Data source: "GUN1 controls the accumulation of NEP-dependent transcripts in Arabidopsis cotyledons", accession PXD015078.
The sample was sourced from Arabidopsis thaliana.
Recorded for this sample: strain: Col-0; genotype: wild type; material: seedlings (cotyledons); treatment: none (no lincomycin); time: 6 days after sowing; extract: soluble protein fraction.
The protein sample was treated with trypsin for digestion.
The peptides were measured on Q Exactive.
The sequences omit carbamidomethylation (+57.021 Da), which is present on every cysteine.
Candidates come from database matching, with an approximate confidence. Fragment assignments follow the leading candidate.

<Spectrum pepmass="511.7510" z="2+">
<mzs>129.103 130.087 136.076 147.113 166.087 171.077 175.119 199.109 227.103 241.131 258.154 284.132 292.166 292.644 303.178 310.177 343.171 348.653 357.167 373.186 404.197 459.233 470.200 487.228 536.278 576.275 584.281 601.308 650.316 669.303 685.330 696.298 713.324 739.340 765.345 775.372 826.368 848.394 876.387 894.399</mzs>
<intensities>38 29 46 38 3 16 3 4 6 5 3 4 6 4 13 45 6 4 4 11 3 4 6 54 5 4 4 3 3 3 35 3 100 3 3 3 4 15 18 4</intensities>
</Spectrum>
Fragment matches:
147.113 y1 +K
310.177 y2 +Y
536.278 y4 +PE
650.316 y5 +N
765.345 y6 +D
258.154 b2 +TR
373.186 b3 +D
487.228 b4 +N
584.281 b5 +P
292.644 b5^2
713.324 b6 +E
357.167 b6^2
876.387 b7 +Y
129.103 y1-H2O
130.087 y1-NH3
292.166 y2-H2O
241.131 b2-NH3
470.200 b4-NH3
284.132 b5-NH3^2
696.298 b6-NH3
348.653 b6-NH3^2
459.233 a4
685.330 a6
848.394 a7
199.109 internal PE-CO
227.103 internal PE
136.076 immonium Y
Candidates, best first:
1. TRDNPEYK (near certain)
Calculated mass: 1021.4829 Da
Mass error: +4.5 ppm
Intensity explained: 88%
Bonds covered: 6 of 7
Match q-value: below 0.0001
Observed mass: 1021.487 Da
Order taken from the database: T1-R2